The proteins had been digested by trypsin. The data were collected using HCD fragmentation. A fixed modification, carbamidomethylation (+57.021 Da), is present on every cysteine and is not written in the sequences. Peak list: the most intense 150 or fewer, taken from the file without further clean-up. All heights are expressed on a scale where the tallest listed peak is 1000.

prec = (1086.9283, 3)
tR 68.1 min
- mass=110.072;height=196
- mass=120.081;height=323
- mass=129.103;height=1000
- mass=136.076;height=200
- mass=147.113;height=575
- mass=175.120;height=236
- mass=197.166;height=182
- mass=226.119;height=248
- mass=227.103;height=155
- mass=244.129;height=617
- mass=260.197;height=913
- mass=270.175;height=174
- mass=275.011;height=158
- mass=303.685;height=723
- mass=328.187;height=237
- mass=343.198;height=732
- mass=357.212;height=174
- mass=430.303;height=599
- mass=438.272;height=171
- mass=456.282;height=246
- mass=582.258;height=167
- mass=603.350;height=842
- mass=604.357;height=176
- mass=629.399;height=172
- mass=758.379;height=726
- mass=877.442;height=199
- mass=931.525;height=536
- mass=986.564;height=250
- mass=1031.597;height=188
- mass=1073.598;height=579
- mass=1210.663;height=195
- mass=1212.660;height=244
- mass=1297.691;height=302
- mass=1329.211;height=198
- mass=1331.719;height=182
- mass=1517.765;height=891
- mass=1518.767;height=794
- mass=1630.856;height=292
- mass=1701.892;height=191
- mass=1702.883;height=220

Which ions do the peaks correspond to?
Imm-H = 110.072, Imm-F = 120.081, y_1-18 = 129.103, Imm-Y = 136.076, y_1 = 147.113, b_2-18 = 226.119, b_2-17 = 227.103, b_2 = 244.129, y_2 = 260.197, DVL internal = 328.187, b_3 = 343.198, y_4 = 430.303, b_4-18 = 438.272, b_4 = 456.282, b_5 = 603.350, b_5 13C = 604.357, y_6 = 629.399, b_8 = 931.525, y_10 = 986.564, y_11 = 1073.598, y_12 = 1210.663, y_24-17^2 = 1212.660, y_13 = 1297.691, b_12 = 1331.719, y_15 = 1517.765, y_15 13C = 1518.767, y_16 = 1630.856, y_17 = 1701.892, y_17 13C = 1702.883

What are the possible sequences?
KDVLFSQLVETALLALGYSHSSAAQAQGIIK
P(correct): 0.98
Other possibilities: none